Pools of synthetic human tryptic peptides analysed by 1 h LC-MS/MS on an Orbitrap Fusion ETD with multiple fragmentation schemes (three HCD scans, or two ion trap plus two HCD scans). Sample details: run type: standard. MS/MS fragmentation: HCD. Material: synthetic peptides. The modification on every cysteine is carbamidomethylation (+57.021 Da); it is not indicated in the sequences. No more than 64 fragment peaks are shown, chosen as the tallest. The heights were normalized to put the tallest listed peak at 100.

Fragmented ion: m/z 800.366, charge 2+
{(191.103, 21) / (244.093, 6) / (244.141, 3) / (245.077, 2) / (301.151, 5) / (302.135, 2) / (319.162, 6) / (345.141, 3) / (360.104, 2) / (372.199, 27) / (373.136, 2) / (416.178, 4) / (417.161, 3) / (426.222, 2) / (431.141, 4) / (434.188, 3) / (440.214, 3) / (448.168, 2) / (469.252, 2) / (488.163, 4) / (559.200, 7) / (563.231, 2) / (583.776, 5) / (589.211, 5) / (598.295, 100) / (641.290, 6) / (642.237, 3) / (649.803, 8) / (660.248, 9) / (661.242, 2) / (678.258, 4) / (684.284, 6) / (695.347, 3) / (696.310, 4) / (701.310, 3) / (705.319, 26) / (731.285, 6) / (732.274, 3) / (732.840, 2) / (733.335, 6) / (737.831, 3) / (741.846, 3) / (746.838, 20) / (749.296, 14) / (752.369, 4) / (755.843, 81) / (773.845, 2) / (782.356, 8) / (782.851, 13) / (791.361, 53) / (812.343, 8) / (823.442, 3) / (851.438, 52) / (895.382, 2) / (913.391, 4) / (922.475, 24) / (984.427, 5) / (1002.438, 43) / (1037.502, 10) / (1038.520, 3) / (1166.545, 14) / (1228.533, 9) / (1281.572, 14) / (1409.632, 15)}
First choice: RSQPEPGVADEDQTA [high, 99%]
Elemental formula: C64H102N20O28
Observed mass: 1598.717 Da
Residues whose order the peaks leave open: R1-S2
Assigned peaks: 191.103: y2, 244.093: DQ internal, 244.141: b2, 245.077: DE internal, 301.151: y3-18, 302.135: y3-17, 319.162: y3, 345.141: DQT internal, 360.104: DED internal, 372.199: b3, 373.136: EDQ internal, 416.178: y4-18, 417.161: y4-17, 426.222: b8^2, 431.141: ADED internal, 434.188: y4, 440.214: PGVAD internal, 469.252: b4, 488.163: DEDQ internal, 563.231: y5, 583.776: b11^2, 598.295: b5, 641.290: b12^2, 660.248: y6-18, 678.258: y6, 695.347: b6, 696.310: b13-18^2, 705.319: b13^2, 731.285: y7-18, 732.274: y7-17, 746.838: b14-18^2, 749.296: y7, 752.369: b7, 755.843: b14^2, 791.361: precursor-18^2, 823.442: a8, 851.438: b8, 922.475: b9, 984.427: y10-18, 1002.438: y10, 1037.502: b10, 1166.545: b11, 1228.533: y12, 1281.572: b12, 1409.632: b13